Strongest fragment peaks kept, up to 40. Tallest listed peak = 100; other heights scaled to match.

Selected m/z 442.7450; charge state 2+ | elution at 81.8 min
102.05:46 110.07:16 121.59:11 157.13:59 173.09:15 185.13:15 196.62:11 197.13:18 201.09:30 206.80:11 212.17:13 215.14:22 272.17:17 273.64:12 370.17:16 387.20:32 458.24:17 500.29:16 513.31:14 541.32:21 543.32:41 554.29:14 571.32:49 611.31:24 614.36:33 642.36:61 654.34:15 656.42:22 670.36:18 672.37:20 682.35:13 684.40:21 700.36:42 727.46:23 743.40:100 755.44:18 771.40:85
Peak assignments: 215.14 -> y2 | 500.29 -> y4 | 700.36 -> y6 | 771.40 -> y7 | 185.13 -> b2 | 541.32 -> b5 | 197.13 -> y2-H2O | 611.31 -> y5-H2O | 682.35 -> y6-H2O | 157.13 -> a2 | 102.05 -> immonium E
Best candidate: LAAEREPV
Confidence: high
Other contenders: none found
Theoretical neutral mass: 883.4763 Da | Mass error: -1.0 ppm | Share of listed intensity explained: 36% | Backbone bonds with an ion: 5 of 7 | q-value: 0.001 | Peptide ends: one end was not made by the enzyme | Stretches of unproven order: A3-E4, P7-V8

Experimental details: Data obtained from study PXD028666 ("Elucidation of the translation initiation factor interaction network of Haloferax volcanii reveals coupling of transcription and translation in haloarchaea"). The biological material was derived from Haloferax volcanii. Protease: trypsin. Which instrument and fragmentation? LTQ Orbitrap Velos and HCD.